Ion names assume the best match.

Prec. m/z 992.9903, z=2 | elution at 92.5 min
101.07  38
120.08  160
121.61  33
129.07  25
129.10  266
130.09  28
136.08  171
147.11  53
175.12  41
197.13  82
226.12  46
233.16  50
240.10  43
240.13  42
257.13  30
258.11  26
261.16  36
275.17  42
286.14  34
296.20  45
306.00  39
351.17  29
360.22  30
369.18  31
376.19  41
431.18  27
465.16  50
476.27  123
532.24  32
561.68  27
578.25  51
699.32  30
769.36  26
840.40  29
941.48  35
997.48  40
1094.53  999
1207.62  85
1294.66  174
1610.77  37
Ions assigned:
y1 +R	175.12
y4 +AMV	476.27
y9	997.48
y10 +P	1094.53
y11 +L	1207.62
y12 +S	1294.66
b2 +LF	261.16
b3 +D	376.19
b5 +SD	578.25
a2	233.16
int(VDA)	286.14
int(FDSD)	465.16
imm(F)	120.08
imm(Y)	136.08
Putative peptide: LFDSDLSLPGYSVDAMVR 99%
Chemical formula: C88H137N21O29S
Theoretical neutral mass: 1983.9612 Da
Matched intensity: 64%
Bonds covered: 9 of 17
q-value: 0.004
From protein: Peroxiredoxin (cotE, Q18BV5)
Position in protein: 570-587
Measured neutral mass: 1983.966 Da
Cleavage: one end was not made by the enzyme
Stretches of unproven order: L1-F2, S4-D5, G10-D14, A15-V17

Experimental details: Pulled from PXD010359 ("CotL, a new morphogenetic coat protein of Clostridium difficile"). Source organism: Clostridioides difficile 630. Recorded for this sample: strain: 630; material: spores; extract: total spore proteins, urea 8 M. Proteolytic enzyme: trypsin. Mass spectrometer: Q Exactive HF. Fragmentation method: HCD.